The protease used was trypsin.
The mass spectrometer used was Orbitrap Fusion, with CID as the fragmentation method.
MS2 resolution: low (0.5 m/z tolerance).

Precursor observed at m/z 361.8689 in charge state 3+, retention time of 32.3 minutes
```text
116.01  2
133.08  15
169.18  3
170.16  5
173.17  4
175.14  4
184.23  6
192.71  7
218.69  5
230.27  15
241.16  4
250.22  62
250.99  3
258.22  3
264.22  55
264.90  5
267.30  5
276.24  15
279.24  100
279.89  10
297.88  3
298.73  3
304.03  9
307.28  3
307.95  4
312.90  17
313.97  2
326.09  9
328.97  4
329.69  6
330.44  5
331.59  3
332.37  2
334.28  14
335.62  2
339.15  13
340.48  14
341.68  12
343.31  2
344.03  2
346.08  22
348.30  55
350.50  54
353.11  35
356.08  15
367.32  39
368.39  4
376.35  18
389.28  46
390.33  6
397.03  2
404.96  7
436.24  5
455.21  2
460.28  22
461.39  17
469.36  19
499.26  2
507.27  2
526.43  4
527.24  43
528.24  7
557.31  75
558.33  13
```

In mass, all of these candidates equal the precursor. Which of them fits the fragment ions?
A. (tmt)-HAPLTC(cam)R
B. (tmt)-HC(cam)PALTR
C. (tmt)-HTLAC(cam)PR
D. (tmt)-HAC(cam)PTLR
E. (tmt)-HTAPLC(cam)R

B fits best. Matched b and y ions: 7 for A, 15 for B, 4 for C, 6 for D and 5 for E.

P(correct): 99%
Ion assignments: 279.24 is y5^2+ | 557.31 is y5 | 264.22 is b2^2+ | 348.30 is b4^2+ | 389.28 is y3 | 527.24 is b2 | 367.32 is b1 | 460.28 is y4 | 312.90 is b3^2+ | 276.24 is y2 | 356.08 is precursor-18^3+ | 339.15 is b4-18^2+ or a1 | 558.33 is y5 isotope | 528.24 is b2 isotope | 390.33 is y3 isotope | 368.39 is b1 isotope | 175.14 is y1 | 455.21 is b6^2+ | 499.26 is a2